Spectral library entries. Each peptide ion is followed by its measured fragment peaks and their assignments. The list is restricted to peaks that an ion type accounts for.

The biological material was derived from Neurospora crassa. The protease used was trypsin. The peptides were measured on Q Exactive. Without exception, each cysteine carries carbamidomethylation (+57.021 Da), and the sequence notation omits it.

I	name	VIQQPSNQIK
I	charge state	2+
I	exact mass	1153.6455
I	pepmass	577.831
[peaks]
m/z 101.0720, intensity 69, assignment Imm-Q
m/z 129.1030, intensity 23, assignment y1-H2O
m/z 130.0870, intensity 17, assignment y1-NH3
m/z 147.1130, intensity 17, assignment y1
m/z 185.1650, intensity 100, assignment a2
m/z 213.1600, intensity 28, assignment b2
m/z 260.1990, intensity 4, assignment y2
m/z 281.1250, intensity 5, assignment internal-PSN-H2O
m/z 299.1360, intensity 7, assignment internal-PSN
m/z 330.1430, intensity 5, assignment internal-SNQ
m/z 341.2210, intensity 12, assignment b3
m/z 343.6980, intensity 21, assignment y6++
m/z 356.1950, intensity 3, assignment internal-NQI
m/z 370.2070, intensity 5, assignment internal-IQQ
m/z 370.2470, intensity 3, assignment y3-H2O
m/z 371.2300, intensity 4, assignment y3-NH3
m/z 388.2570, intensity 4, assignment y3
m/z 427.1950, intensity 45, assignment internal-QPSN
m/z 462.7490, intensity 7, assignment y8-H2O++
m/z 502.2990, intensity 12, assignment y4
m/z 540.2810, intensity 16, assignment internal-PSNQI
m/z 589.3320, intensity 6, assignment y5
m/z 669.3580, intensity 6, assignment y6-NH3
m/z 686.3860, intensity 98, assignment y6
m/z 796.4270, intensity 17, assignment y7-H2O
m/z 797.4170, intensity 31, assignment y7-NH3
m/z 925.4730, intensity 19, assignment y8-NH3
m/z 942.4980, intensity 4, assignment y8
$$$$
Match probability: 0.99

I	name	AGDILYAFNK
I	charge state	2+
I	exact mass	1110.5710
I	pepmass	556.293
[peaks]
m/z 101.0720, intensity 11, assignment a2
m/z 120.0810, intensity 53, assignment Imm-F
m/z 129.0660, intensity 23, assignment b2
m/z 129.1030, intensity 100, assignment y1-H2O
m/z 130.0870, intensity 57, assignment y1-NH3
m/z 136.0760, intensity 30, assignment Imm-Y
m/z 147.1130, intensity 89, assignment y1
m/z 244.0930, intensity 68, assignment b3
m/z 244.1300, intensity 11, assignment y2-NH3
m/z 261.1570, intensity 34, assignment y2
m/z 286.1400, intensity 15, assignment internal-GDI
m/z 329.1830, intensity 26, assignment a4
m/z 348.1930, intensity 10, assignment internal-LYA
m/z 357.1770, intensity 17, assignment b4
m/z 399.2250, intensity 16, assignment internal-GDIL
m/z 408.2250, intensity 26, assignment y3
m/z 452.2500, intensity 6, assignment b5-H2O
m/z 479.2640, intensity 23, assignment y4
m/z 642.3280, intensity 25, assignment y5
m/z 755.4110, intensity 22, assignment y6
$$$$
Match probability: 0.99